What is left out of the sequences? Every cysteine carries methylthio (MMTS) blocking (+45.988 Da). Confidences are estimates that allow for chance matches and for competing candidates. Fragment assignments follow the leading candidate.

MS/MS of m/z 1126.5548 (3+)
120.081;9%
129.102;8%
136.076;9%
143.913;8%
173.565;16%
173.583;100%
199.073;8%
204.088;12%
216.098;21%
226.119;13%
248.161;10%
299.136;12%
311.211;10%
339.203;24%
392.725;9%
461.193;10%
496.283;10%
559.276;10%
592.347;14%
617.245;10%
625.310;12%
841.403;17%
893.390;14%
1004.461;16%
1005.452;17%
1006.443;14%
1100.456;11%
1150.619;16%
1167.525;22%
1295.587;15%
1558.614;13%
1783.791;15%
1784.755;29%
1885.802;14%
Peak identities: 120.081 [imm(F)] | 129.102 [y1-H2O] | 136.076 [imm(Y)] | 199.073 [b2-NH3] | 216.098 [b2] | 248.161 [y2] | 299.136 [b3-H2O] | 339.203 [internal-PQI] | 496.283 [y4] | 559.276 [b5] | 617.245 [internal-PECLQ] | 625.310 [y5] | 841.403 [y7] | 1004.461 [y8] | 1150.619 [b11-H2O] | 1167.525 [y9] | 1295.587 [y10]
Peptide call: SQTLEPQILASILVTPECLQYYSEETFTK
Estimated confidence: 90%
Other candidates: none in contention
Molecular formula: C151H237N33O50S2
Monoisotopic mass: 3376.6458 Da
Precursor error: -1.0 ppm
Backbone bonds with an ion: 9 of 28
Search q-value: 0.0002
Source protein: Secretoglobin family 2B member 24 (Scgb2b24, Q7M747)
Measured neutral mass: 3376.643 Da

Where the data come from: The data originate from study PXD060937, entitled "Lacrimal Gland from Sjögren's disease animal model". Sample source (organism): Mus musculus. Sample conditions: material: lacrimal gland; strain: BALB/c; health: healthy control; time: 38 weeks of age; extract: urea lysate, S-Trap tryptic digest. enzyme=trypsin. Instrument = Orbitrap Fusion ETD; fragmentation = HCD.